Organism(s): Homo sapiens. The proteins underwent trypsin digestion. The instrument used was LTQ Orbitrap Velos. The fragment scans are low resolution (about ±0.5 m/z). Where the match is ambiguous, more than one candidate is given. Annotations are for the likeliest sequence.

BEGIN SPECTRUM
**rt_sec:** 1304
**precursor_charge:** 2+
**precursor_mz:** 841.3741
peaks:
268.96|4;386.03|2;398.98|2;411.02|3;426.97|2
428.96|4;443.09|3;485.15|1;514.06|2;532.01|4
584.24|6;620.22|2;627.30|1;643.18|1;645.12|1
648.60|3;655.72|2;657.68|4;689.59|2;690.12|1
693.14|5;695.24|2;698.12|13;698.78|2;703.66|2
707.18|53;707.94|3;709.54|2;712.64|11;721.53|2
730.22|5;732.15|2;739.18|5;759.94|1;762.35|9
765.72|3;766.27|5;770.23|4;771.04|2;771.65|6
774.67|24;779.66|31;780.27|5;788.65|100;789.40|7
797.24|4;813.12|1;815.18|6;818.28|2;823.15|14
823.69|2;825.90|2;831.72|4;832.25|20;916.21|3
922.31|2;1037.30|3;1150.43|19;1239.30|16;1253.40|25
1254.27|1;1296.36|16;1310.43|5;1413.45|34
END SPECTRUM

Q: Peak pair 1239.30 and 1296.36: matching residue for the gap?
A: It works out to 57.06, which fits glycine (G) (residue mass 57.02).

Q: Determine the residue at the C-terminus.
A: That is serine (S).

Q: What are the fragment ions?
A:
| m/z | ion |
|---|---|
| 268.96 | y2+ +YS |
| 428.96 | y4+ +GC |
| 532.01 | y5+ +C |
| 645.12 | y6+ +L |
| 916.21 | y8+ +RD |
| 1239.30 | y11+ +PPE |
| 1296.36 | y12+ +G |
| 648.60 | y12++ |
| 712.64 | y13++ +Q |
| 762.35 | y14++ +V |
| 386.03 | b4+ |
| 443.09 | b5+ +G |
| 766.27 | b8+ +PPE |
| 922.31 | b9+ +R |
| 1037.30 | b10+ +D |
| 1150.43 | b11+ +L |
| 1253.40 | b12+ +C |
| 1310.43 | b13+ +G |
| 1413.45 | b14+ +C |
| 707.18 | b14++ |
| 411.02 | y4-H2O+ |
| 703.66 | y13-H2O++ |
| 698.12 | b14-H2O++ |
| 779.66 | b15-H2O++ |
| 788.65 | b15++ or y15-H2O++ |
| 832.25 | precursor-H2O++ |
| 1254.27 | b12+ isotope |

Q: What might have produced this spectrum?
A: SAVQGPPERDLCGCYS, probability 99%

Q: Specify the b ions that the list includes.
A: b4, b5, b8, b9, b10, b11, b12, b13 and b14.

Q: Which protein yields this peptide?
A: Immunoglobulin heavy constant alpha 1 (IGHA1, P01876), residues 169 to 184 (other genes whose proteins hold it: 1).

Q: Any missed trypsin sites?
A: 1 skipped, after R9.

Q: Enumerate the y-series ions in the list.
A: y2, y4, y5, y6, y8, y11, y12, y13 and y14.